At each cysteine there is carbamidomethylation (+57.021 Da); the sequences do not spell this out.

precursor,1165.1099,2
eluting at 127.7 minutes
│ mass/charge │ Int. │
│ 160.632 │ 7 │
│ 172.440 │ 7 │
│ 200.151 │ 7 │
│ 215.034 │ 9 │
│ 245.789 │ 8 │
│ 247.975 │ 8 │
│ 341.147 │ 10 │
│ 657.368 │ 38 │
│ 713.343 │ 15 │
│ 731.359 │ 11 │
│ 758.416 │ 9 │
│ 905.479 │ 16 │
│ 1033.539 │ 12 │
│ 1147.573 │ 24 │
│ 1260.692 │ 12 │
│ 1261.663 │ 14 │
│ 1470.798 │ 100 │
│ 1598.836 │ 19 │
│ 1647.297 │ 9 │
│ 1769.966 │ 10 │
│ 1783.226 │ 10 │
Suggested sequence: TAADTTGLQPILNQFTPANISR
Confidence: 0.90
Not ruled out: n/a
Mods: none | Matched intensity: 75% | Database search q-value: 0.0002 | From protein: Integrin alpha-V (ITGAV, P06756) | Location: 597-618 | Species: Homo sapiens
What each peak is: 657.368 is y6; 758.416 is y7; 905.479 is y8; 1033.539 is y9; 1147.573 is y10; 1260.692 is y11; 1470.798 is y13; 1598.836 is y14; 731.359 is b8; 341.147 is b4-H2O; 713.343 is b8-H2O

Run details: The sample was sourced from Homo sapiens. Sample details: material: retinal pigment epithelium, organelle-enriched fraction; clinical group: early AMD (Minnesota Grading System stage 2). The protease here was trypsin. Instrument of acquisition: Orbitrap Fusion Lumos.